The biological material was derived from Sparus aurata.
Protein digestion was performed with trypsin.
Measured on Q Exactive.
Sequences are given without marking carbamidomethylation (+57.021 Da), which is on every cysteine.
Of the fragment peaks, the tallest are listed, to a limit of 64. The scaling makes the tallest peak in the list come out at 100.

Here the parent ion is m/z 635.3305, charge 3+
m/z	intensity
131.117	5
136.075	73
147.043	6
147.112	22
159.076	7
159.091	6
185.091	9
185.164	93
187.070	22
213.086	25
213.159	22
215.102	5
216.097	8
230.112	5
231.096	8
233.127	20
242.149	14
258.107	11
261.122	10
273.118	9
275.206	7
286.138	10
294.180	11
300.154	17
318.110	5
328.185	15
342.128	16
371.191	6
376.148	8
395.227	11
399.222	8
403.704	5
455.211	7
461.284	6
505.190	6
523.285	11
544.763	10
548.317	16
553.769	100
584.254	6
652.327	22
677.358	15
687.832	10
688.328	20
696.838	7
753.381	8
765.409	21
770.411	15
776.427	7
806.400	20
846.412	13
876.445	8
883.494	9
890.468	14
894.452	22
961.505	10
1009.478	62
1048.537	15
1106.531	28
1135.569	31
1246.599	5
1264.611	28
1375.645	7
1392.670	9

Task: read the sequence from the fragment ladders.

The neutral mass calculated from the precursor m/z 635.3305 and charge 3+ is 1902.970 Da.

y series, C-terminal end first, starting from the mass of water plus a proton (19.018):
y1 147.112: +128.094 = K
y2 275.206: +128.094 = K
y3 461.284: +186.078 = W
y4 548.317: +87.033 = S
y5 677.358: +129.041 = E
y6 776.427: +99.069 = V
y7 890.468: +114.041 = N
y8 961.505: +71.037 = A
y9 1048.537: +87.032 = S
y10 1135.569: +87.032 = S
y11 1264.611: +129.042 = E
y12 1392.670: +128.059 = Q
What remains between the final y ion and the whole peptide (MH+)? 511.31 = an unassigned stretch

Take a proton (1.007) as the start and read the b series from the N-terminus:
b2 213.159: +212.152 = perhaps L/I + V (order unknown)
b3 328.185: +115.026 = D
b4 399.222: +71.037 = A

Given the precursor mass, the b ion at 399.222 and the y ion at 1392.670 break bonds that are 113.09 apart: L/I

The steps fix [gap 212.152]DALQESSANVESWKK, where a mass stands for residues that they leave open. Read L as L or I.

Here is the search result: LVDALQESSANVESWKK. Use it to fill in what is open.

LV accounts for the 212.152 gap (calc. 212.152).
The peptide's calculated mass is 1902.969 Da.

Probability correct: 99%
Peak assignments:
147.112: y1
159.091: immonium W
185.164: a2
213.159: b2
273.118: internal SAN
275.206: y2
286.138: internal VDA
300.154: internal DAL
328.185: b3
371.191: internal LQE
399.222: b4
461.284: y3
548.317: y4
677.358: y5
687.832: y12-H2O++
688.328: y12-NH3++
696.838: y12++
753.381: y13++
776.427: y6
846.412: y15++
890.468: y7
961.505: y8
1048.537: y9
1135.569: y10
1246.599: y11-H2O
1264.611: y11
1375.645: y12-NH3
1392.670: y12
Looks chimeric with: YPDELEQTFK, charge 2, m/z 635.30; its peaks: b2 261.122, y2 294.180, b3 376.148, y3 395.227, b4 505.190, y4 523.285, y5 652.327, y6 765.409, y7 894.452, y8 1009.478, y9 1106.531